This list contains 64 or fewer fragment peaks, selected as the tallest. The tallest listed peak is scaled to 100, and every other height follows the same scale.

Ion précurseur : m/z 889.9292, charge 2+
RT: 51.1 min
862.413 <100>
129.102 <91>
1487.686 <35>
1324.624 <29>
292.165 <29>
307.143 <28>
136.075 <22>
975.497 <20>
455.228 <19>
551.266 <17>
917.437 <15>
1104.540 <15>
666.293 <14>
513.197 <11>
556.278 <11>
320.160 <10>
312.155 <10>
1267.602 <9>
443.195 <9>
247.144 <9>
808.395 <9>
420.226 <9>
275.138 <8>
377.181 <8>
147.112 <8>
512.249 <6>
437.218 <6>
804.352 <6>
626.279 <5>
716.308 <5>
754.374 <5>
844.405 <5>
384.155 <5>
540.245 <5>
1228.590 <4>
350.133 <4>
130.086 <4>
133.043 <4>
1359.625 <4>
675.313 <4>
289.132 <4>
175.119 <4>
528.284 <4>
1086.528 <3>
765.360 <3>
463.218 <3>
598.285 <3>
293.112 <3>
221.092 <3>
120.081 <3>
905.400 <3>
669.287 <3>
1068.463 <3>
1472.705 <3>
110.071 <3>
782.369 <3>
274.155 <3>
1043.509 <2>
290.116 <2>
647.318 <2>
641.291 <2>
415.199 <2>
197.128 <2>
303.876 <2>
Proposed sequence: YKYGYEIPVDMLC[+57.0215]K
Estimated probability: 99%
Mods: carbamidomethylation on C13; Calculated mass: 1777.8419 Da; Intensity explained: 89%; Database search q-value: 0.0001; Protein: Proteasome subunit alpha type-6 (PSMA6, P60900); Organism: Homo sapiens; Measured neutral mass: 1777.844 Da; Order not fixed by the main ion series: none
Matched peaks:
129.10,y1-H2O
130.09,y1-NH3
133.04,immonium C(cam)
136.08,immonium Y
147.11,y1
197.13,int. PV
221.09,int. YG
274.16,b2-H2O
275.14,b2-NH3
289.13,y2-H2O
290.12,y2-NH3
292.17,b2
293.11,int. YE
307.14,y2
312.16,int. PVD
350.13,int. GYE
384.16,int. YGY
420.23,y3
437.22,b3-H2O
443.20,int. PVDM
455.23,b3
463.22,int. GYEI
512.25,b4
513.20,int. YGYE
551.27,y4
556.28,int. PVDML
647.32,a5
666.29,y5
675.31,b5
716.31,int. PVDMLC[+57.0215]
765.36,y6
804.35,b6
808.40,y13++
844.41,y7-H2O
862.41,y7
917.44,b7
975.50,y8
1086.53,y9-H2O
1104.54,y9
1228.59,b10
1267.60,y10
1324.62,y11
1359.63,b11
1472.71,b12
1487.69,y12

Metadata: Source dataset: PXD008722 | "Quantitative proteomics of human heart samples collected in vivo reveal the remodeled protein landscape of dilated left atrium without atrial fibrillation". Material from Homo sapiens was analysed. Recorded for this sample: material: right atrium biopsy; clinical group: mitral valve regurgitation; fraction: 3. The digesting enzyme was trypsin. Instrument: Q Exactive, HCD.